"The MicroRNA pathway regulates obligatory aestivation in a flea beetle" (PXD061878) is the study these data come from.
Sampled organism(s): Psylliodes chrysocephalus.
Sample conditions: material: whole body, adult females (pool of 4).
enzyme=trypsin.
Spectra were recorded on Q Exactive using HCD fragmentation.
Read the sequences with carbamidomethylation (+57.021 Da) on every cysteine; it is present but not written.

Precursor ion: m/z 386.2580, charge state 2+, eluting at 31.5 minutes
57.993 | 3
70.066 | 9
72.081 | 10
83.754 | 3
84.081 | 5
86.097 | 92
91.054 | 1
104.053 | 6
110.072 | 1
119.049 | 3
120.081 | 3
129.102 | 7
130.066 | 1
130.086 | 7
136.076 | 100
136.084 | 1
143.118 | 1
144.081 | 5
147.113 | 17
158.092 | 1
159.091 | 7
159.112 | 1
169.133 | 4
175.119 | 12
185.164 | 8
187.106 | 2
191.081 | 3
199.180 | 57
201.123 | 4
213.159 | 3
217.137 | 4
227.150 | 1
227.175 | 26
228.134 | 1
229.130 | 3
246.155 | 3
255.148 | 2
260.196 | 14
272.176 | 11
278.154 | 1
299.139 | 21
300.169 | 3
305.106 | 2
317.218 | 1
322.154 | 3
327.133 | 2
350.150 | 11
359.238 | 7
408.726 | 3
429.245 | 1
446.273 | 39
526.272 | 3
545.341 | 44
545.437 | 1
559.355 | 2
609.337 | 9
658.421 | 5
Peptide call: LLVSIAR [0.99]
Elemental formula: C35H66N10O9 | Theoretical neutral mass: 770.5014 Da | Mass error: +0.0 ppm | Share of listed intensity explained: 53% | Bonds covered: 6 of 6 | Protein: Ig-like domain-containing protein (PSYICH_LOCUS13317, A0A9P0D3B4) | Location: 1161-1167 | Taxon: Psylliodes chrysocephalus | Neutral mass: 770.501 Da | Residues whose order the peaks leave open: none
Fragment annotation: 175.12: y(1) | 246.16: y(2) | 359.24: y(3) | 446.27: y(4) | 545.34: y(5) | 658.42: y(6) | 227.18: b(2) | 158.09: y(1)-17 | 229.13: y(2)-17 | 429.25: y(4)-17 | 199.18: a(2) | 159.11: int VS-28 | 185.16: int LV-28 | 187.11: int VS | 201.12: int SI | 213.16: int LV | 72.08: immonium V | 86.10: immonium L/I